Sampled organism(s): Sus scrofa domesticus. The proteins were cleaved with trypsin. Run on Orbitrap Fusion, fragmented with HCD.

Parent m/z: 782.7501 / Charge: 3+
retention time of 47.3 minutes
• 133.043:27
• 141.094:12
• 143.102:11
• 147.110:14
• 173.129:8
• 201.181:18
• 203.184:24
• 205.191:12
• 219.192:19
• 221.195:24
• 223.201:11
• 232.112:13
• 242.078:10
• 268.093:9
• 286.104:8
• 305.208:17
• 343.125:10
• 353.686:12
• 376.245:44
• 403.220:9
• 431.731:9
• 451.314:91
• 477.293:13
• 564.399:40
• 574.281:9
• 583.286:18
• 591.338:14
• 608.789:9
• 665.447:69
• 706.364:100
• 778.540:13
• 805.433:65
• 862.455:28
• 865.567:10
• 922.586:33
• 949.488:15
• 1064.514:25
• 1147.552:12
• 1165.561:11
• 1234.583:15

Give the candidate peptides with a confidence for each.
#1 (+304.21)-ATNDVGSDTC(+57.02)VGSITLK(+304.21) (almost certain, 99%)

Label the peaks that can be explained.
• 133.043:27 Imm-C(cam)
• 141.094:12 none
• 143.102:11 none
• 147.110:14 none
• 173.129:8 none
• 201.181:18 none
• 203.184:24 none
• 205.191:12 none
• 219.192:19 none
• 221.195:24 none
• 223.201:11 none
• 232.112:13 none
• 242.078:10 none
• 268.093:9 none
• 286.104:8 none
• 305.208:17 none
• 343.125:10 none
• 353.686:12 none
• 376.245:44 b1+
• 403.220:9 none
• 431.731:9 none
• 451.314:91 y1+
• 477.293:13 b2+
• 564.399:40 y2+
• 574.281:9 none
• 583.286:18 none
• 591.338:14 b3+
• 608.789:9 none
• 665.447:69 y3+
• 706.364:100 b4+
• 778.540:13 y4+
• 805.433:65 b5+
• 862.455:28 b6+
• 865.567:10 y5+
• 922.586:33 y6+
• 949.488:15 b7+
• 1064.514:25 b8+
• 1147.552:12 b9-H2O+
• 1165.561:11 b9+
• 1234.583:15 none

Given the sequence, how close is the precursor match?
From the calculated m/z, 782.7525, an error of -3.1 ppm follows.

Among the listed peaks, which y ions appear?
y1, y2, y3, y4, y5 and y6.